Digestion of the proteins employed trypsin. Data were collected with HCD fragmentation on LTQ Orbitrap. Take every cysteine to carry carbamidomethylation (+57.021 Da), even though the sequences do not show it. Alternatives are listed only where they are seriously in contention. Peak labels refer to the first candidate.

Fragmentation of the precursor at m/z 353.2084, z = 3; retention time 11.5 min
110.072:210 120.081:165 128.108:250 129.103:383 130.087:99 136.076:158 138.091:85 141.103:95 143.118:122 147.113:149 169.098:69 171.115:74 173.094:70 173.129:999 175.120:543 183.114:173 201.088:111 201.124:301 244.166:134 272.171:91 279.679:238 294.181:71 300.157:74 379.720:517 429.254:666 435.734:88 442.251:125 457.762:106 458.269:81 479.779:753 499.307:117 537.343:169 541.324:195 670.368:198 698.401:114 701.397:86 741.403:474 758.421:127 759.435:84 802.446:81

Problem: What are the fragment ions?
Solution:
- y1 +R, 175.12
- y4 2+ +VQR, 279.68
- y6 2+ +AE, 379.72
- y7 2+ +V, 429.25
- y8 2+ +T, 479.78
- b2 +VT, 201.12
- b8 2+, 442.25
- y4-NH3, 541.32
- y5-NH3, 670.37
- y6-NH3, 741.40
- b2-H2O, 183.11
- a2, 173.13
- int(VA-CO), 143.12
- int(VA), 171.12
- int(AE-CO), 173.09
- int(AE), 201.09
- int(VAE), 300.16

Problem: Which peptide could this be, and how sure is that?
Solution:
  VTVAEVQRR (almost certain, 99%)

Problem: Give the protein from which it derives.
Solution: Transcription factor AP-2-alpha (TFAP2A, P05549), residues 229 to 237 (other genes whose proteins hold it: 1).

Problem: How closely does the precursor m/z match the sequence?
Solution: The theoretical m/z is 353.2086, which gives an error of -0.6 ppm.

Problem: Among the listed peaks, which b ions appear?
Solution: b2 and b8.